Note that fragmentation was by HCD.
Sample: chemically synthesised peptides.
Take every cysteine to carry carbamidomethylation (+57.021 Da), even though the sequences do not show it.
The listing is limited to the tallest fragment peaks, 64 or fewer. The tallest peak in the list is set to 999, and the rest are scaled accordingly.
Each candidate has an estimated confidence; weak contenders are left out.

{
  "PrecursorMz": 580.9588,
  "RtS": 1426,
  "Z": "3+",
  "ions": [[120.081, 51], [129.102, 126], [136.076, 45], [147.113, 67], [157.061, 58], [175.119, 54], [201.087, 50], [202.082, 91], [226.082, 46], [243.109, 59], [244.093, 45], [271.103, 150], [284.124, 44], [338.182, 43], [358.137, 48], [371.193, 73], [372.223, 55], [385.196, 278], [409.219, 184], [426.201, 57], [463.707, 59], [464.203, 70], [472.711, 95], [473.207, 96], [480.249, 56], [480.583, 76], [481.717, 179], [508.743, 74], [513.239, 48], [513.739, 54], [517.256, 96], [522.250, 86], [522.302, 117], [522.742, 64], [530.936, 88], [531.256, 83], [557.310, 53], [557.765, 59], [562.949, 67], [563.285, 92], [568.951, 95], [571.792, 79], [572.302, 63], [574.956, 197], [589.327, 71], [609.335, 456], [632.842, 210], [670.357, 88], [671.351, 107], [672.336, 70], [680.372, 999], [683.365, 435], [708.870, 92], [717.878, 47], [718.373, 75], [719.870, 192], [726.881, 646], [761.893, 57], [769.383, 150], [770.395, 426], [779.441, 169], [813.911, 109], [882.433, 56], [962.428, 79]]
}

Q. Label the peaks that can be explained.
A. y1 = 175.119; y2 = 338.182; y3 = 409.219; y4 = 522.302; y5 = 609.335; y6 = 680.372; y7 = 779.441; y10^2 = 589.327; y11^2 = 632.842; y12^2 = 683.365; y13^2 = 726.881; y14^2 = 770.395; y15^2 = 813.911; b3 = 202.082; b10 = 962.428; b10^2 = 481.717; b11^2 = 531.256; y13-18^2 = 717.878; y13-17^2 = 718.373; b4-18 = 271.103; b5-18 = 358.137; b10-18^2 = 472.711; b10-17^2 = 473.207; b11-18^2 = 522.250; b11-17^2 = 522.742; b12-18^2 = 557.765; parent-18^3 = 574.956; internal NQ = 243.109; immonium Y = 136.076

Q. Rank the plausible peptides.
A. {"GGSSSTSRNQVASLAYR": "99%"}